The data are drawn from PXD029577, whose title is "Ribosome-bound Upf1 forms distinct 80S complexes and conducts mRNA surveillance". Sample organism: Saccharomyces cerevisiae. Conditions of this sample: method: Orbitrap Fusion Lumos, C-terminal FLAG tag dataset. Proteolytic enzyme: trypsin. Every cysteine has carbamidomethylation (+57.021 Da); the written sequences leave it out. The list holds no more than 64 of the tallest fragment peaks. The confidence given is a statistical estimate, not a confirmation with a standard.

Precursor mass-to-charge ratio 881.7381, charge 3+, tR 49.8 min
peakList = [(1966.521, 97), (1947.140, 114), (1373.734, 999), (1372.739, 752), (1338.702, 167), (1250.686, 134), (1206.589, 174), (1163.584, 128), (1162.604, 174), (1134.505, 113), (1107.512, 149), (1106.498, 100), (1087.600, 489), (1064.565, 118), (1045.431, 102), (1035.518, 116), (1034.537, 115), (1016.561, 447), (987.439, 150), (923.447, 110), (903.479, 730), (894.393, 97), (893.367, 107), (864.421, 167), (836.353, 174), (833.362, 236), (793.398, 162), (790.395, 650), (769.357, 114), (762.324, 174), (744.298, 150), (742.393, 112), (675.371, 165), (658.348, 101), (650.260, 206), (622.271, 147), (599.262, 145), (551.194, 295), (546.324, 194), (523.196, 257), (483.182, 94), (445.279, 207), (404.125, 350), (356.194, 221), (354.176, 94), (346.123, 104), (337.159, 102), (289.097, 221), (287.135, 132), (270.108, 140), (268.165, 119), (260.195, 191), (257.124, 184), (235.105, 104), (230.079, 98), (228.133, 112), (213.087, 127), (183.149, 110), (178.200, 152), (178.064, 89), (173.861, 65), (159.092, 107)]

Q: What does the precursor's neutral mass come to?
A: The m/z less the proton mass (1.00728), all multiplied by 3, is 2642.192 Da.

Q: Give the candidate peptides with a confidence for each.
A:
* CQDFVWGPDSNSYALIDETGQIK 99%

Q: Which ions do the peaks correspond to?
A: {"159.092": "Imm-W", "260.195": "y2", "270.108": "GPD internal", "287.135": "TGQ internal", "289.097": "b2", "346.123": "DET internal", "404.125": "b3", "445.279": "y4", "523.196": "a4", "546.324": "y5", "551.194": "b4", "650.260": "b5", "658.348": "y6-17", "675.371": "y6", "790.395": "y7", "836.353": "b6", "893.367": "b7", "903.479": "y8", "1016.561": "y9", "1087.600": "y10"}

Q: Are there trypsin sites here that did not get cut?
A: None present.